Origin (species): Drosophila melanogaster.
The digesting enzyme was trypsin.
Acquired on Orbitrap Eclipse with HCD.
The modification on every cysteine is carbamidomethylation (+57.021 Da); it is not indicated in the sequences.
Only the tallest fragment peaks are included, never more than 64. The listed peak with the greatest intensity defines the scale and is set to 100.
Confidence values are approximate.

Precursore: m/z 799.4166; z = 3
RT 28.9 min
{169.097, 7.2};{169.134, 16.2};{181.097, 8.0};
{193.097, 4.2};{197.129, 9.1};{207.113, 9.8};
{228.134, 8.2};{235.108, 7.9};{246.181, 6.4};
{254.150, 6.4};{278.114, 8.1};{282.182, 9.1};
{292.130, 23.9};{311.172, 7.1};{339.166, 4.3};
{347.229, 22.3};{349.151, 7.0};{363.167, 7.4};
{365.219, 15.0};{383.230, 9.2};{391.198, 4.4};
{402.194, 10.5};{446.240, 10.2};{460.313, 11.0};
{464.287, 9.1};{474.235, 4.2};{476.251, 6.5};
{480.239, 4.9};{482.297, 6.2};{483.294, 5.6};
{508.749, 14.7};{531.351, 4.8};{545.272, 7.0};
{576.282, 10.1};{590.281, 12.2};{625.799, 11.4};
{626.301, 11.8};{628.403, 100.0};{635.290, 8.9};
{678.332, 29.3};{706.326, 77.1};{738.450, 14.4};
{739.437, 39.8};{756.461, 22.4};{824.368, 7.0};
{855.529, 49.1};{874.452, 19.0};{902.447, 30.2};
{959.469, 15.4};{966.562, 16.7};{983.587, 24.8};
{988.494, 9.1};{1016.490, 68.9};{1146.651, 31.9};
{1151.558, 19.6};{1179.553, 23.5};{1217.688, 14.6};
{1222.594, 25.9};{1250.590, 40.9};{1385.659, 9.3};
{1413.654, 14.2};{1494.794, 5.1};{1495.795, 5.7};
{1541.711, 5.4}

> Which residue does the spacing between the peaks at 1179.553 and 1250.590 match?
Taking the difference yields 71.037, in agreement with alanine (A), residue mass 71.037.

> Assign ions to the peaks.
169.097 -> internal AP | 169.134 -> internal PV-CO | 197.129 -> internal PV | 207.113 -> internal YA-CO | 228.134 -> internal QV | 235.108 -> internal YA | 246.181 -> y2 | 254.150 -> internal PVG | 278.114 -> internal GGY | 282.182 -> internal PAL | 292.130 -> internal YQ | 311.172 -> internal PVGG | 347.229 -> y3 | 349.151 -> internal YGGA | 363.167 -> internal AYQ | 383.230 -> internal PALT | 391.198 -> internal YQV | 402.194 -> b9++ | 460.313 -> y4 | 474.235 -> internal PVGGY | 480.239 -> b11++ | 482.297 -> internal PALTV | 483.294 -> y9-H2O++ | 508.749 -> b12++ | 531.351 -> y5 | 545.272 -> internal PVGGYA | 590.281 -> b13++ | 625.799 -> b14++ | 626.301 -> b14++ 13C | 628.403 -> y6 | 635.290 -> b7 | 678.332 -> a8 | 706.326 -> b8 | 738.450 -> y7-H2O | 739.437 -> y7-NH3 | 756.461 -> y7 | 855.529 -> y8 | 874.452 -> a10 | 902.447 -> b10 | 959.469 -> b11 | 966.562 -> y9-NH3 | 983.587 -> y9 | 988.494 -> a12 | 1016.490 -> b12 | 1146.651 -> y10 | 1151.558 -> a13 | 1179.553 -> b13 | 1217.688 -> y11 | 1222.594 -> a14 | 1250.590 -> b14 | 1385.659 -> a15 | 1413.654 -> b15 | 1494.794 -> y14 | 1495.795 -> y14 13C | 1541.711 -> b16

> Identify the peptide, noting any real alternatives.
SRGGYGGAPVGGYAYQVQPALTVK (very high, 99%)

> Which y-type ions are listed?
y2, y3, y4, y5, y6, y7, y8, y9, y10, y11 and y14.

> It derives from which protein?
Chorion protein S18 (Cp18, P07184), residues 23 to 46; number of other genes with the same peptide: 1.

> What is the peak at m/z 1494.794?
Ion y14 is the peak at m/z 1494.794: the last 14 residues (GGYAYQVQPALTVK), charge 1+.

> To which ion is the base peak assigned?
m/z 628.403 is labelled y6, which refers to the last 6 residues (PALTVK), charge 1+.